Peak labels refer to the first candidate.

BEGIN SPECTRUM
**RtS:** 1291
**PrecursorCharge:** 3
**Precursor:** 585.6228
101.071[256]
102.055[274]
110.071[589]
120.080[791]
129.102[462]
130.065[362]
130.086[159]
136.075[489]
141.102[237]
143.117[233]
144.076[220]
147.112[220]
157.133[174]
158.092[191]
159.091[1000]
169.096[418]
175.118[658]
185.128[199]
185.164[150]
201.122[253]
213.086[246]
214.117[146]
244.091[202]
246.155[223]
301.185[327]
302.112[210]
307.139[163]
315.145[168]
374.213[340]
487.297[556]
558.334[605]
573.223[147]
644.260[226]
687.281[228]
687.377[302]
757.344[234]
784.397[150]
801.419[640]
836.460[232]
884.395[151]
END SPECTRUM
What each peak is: 175.118 = y1 +R; 246.155 = y2 +A; 374.213 = y3 +Q; 487.297 = y4 +L; 558.334 = y5 +A; 687.377 = y6 +E; 801.419 = y7 +N; 302.112 = b2 +WD; 687.281 = b5 +WQA; 158.092 = y1-NH3; 784.397 = y7-NH3; 101.071 = imm Q; 102.055 = imm E; 159.091 = imm W
Peptide candidates:
1) WDWQAPAVNEALQAR, very high, 99%
Modifications: none; Calculated monoisotopic mass: 1753.8536 Da; Mass error: -4.0 ppm; Cleavages seen: 9 of 14

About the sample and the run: The proteins were cleaved with trypsin. The mass spectrometer used was Q Exactive HF, with HCD as the fragmentation method.